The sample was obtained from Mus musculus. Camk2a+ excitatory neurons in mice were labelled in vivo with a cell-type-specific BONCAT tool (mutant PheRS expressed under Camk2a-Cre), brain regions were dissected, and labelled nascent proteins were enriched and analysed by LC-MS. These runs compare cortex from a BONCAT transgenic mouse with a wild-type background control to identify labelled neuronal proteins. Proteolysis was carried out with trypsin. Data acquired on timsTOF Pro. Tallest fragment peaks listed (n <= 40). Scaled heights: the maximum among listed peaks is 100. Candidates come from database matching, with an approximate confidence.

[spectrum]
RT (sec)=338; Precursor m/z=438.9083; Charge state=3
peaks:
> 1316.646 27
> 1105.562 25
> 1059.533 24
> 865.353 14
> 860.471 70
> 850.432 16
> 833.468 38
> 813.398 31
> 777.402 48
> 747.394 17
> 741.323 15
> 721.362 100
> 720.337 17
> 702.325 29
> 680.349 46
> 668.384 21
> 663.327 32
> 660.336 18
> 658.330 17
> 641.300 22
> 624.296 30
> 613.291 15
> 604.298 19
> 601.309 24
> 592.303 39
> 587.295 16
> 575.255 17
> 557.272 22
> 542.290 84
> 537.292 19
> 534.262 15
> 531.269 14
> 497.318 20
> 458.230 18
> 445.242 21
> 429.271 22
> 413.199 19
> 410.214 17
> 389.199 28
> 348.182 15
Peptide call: LKDSNSKPPSNK
Posterior probability: 0.90
Lower-ranked matches: nothing close
Formula: C55H95N17O20
Calculated mass: 1313.6939 Da
Intensity explained: 17%
Bond coverage: 4 of 11
From protein: Neurabin-1 (Ppp1r9a, H3BJD6)
Protein's organism: Mus musculus
Order not fixed by the main ion series: K2-K7, S10-K12
What each peak is: y(3) = 348.18, y(4) = 445.24, y(5) = 542.29, y(11)-H2O(2+) = 592.30, y(11)(2+) = 601.31